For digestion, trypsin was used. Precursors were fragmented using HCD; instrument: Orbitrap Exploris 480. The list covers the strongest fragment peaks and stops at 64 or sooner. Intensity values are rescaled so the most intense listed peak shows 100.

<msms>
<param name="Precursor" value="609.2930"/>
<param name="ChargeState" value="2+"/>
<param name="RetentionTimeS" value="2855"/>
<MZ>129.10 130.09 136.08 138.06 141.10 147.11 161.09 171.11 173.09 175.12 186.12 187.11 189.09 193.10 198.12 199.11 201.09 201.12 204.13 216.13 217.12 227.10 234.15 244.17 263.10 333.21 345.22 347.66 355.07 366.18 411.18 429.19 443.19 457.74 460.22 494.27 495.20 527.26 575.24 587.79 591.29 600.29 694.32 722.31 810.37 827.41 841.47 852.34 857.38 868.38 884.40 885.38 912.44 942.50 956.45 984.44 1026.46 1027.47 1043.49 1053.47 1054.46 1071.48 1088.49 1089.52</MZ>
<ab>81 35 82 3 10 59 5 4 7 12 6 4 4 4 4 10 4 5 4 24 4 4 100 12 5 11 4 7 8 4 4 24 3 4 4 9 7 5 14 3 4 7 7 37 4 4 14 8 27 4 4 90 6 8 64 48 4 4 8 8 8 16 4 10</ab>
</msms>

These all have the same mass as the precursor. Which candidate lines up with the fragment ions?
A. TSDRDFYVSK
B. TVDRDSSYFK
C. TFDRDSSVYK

Which one? A, TSDRDFYVSK.

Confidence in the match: 99%
Annotated peaks: 129.10 y1-H2O, 130.09 y1-NH3, 136.08 imm Y, 147.11 y1, 161.09 a2, 187.11 internal-VS, 189.09 b2, 216.13 y2-H2O, 217.12 y2-NH3, 234.15 y2, 263.10 internal-DF, 333.21 y3, 443.19 b7++, 457.74 y7++, 460.22 b4, 575.24 b5, 600.29 prec-H2O++, 694.32 a6, 722.31 b6, 857.38 a7, 885.38 b7, 956.45 a8, 984.44 b8, 1043.49 a9, 1053.47 b9-H2O, 1071.48 b9